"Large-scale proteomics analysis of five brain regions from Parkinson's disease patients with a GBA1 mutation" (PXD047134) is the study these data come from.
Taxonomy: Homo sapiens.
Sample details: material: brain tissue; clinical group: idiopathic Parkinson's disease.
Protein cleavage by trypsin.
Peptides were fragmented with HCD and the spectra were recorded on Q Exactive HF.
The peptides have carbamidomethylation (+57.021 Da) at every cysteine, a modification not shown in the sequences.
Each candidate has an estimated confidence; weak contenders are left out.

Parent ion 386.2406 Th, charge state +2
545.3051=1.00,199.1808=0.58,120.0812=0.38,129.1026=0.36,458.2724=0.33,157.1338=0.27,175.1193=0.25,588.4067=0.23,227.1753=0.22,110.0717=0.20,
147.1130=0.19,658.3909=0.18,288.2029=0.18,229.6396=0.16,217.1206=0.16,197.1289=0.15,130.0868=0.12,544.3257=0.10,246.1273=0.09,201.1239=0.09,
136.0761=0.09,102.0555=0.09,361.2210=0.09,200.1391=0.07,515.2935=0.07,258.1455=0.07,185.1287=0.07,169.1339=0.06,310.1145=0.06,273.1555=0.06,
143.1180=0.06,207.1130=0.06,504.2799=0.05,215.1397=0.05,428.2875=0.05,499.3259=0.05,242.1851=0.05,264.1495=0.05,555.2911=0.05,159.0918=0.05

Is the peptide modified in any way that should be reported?
No, nothing to report.

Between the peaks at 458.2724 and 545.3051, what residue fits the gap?
Subtraction gives 87.0327, which matches the residue mass of serine (S) (87.0320).

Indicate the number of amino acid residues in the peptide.
Number of residues: 7.

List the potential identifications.
  LLSPVSR | very high

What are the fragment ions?
545.3051  y5
199.1808  a2
458.2724  y4
175.1193  y1
227.1753  b2
658.3909  y6
229.6396  y4++
197.1289  int PV
201.1239  int LS
361.2210  y3
169.1339  int PV-CO
273.1555  y5++
264.1495  y5-H2O++

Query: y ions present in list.
y1, y3, y4, y5 and y6.

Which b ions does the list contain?
b2.

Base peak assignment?
The ion observed at m/z 545.3051 is y5. It represents the last 5 residues (SPVSR), charge 1+.